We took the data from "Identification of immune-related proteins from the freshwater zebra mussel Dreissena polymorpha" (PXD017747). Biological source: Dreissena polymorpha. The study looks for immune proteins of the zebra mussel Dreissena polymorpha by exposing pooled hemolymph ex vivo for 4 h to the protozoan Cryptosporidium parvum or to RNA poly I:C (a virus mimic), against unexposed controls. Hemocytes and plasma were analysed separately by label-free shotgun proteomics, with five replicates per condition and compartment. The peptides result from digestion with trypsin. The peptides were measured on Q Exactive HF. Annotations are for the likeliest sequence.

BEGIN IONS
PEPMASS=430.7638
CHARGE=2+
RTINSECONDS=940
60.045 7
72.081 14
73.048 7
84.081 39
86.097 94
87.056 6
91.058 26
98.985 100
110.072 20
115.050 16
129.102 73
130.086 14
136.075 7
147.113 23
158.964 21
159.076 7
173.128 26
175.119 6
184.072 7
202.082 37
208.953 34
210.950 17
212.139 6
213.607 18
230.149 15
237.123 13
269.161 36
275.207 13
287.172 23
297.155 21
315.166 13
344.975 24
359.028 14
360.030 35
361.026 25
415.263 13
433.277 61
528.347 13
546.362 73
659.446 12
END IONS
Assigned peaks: y1 147.113, y2 275.207, y4 433.277, y5 546.362, y6 659.446, b2 115.050, b3 202.082, b4 315.166, y1-H2O 129.102, y1-NH3 130.086, y4-H2O 415.263, y5-H2O 528.347, b3-H2O 184.072, b4-H2O 297.155, a2 87.056, a4 287.172, int GT 159.076, int TK-H2O 212.139, int TK 230.149, imm. S 60.045, imm. K-NH3 84.081, imm. L/I 86.097
Sequence: GGSLLGTKK
Chance of being right: 99%
Mods: none
Precursor mass error: +0.4 ppm
Backbone bonds with an ion: 6 of 8
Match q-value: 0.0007
Protein match: ATP-dependent 6-phosphofructokinase (DPMN_022614, A0A9D4NMT4)
Taxon: Dreissena polymorpha
Residues the ladder does not order: G6-T7